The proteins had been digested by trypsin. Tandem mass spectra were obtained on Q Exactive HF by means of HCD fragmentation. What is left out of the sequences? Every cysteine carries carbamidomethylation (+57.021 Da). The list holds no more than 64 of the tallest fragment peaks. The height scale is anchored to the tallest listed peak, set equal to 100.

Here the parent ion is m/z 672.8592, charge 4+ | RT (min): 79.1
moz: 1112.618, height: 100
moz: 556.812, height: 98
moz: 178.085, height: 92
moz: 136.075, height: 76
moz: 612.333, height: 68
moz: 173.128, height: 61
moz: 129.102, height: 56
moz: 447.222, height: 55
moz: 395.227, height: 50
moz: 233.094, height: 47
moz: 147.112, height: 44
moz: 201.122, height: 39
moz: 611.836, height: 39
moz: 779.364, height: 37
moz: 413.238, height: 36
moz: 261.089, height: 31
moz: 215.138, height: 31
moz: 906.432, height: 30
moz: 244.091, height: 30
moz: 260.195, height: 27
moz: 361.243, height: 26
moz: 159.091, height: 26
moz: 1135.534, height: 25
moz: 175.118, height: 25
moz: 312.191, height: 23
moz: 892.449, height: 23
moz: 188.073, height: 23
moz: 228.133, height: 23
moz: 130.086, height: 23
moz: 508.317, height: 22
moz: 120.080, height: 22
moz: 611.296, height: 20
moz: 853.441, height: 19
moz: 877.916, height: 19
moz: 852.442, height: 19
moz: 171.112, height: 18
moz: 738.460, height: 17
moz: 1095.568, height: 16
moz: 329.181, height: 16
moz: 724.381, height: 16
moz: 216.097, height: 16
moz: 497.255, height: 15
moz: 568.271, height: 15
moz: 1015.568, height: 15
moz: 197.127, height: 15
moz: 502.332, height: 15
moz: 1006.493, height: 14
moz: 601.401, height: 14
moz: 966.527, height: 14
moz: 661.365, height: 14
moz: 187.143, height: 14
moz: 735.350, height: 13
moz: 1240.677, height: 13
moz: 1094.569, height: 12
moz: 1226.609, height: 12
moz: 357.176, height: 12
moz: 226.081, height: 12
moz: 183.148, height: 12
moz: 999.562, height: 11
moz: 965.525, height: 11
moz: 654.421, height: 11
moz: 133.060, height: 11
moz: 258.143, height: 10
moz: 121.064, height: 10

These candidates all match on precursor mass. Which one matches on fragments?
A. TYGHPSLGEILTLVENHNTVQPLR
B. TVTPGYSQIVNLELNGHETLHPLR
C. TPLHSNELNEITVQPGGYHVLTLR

Select C (TPLHSNELNEITVQPGGYHVLTLR).

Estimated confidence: 0.99
Identified fragments: immonium Y 136.08; a2 171.11; y1 175.12; b3 312.19; int(TVQ) 329.18; int(NEL) 357.18; y4 502.33; y10^2 556.81; b10^2 568.27; y5 601.40; y11-H2O^2 611.84; y11-NH3^2 612.33; y12-H2O^2 661.37; y6 738.46; b7 779.36; b8 892.45; b9 1006.49; y9 1015.57; y10 1112.62; b10 1135.53; y11 1240.68
Further peaks fit a co-eluting peptide: MEGDLNEMEIQLNHANR (3+, m/z 671.97): b2 261.09; y4 497.26; y5 611.30; y6 724.38; y7 852.44; y8 965.53; y9 1094.57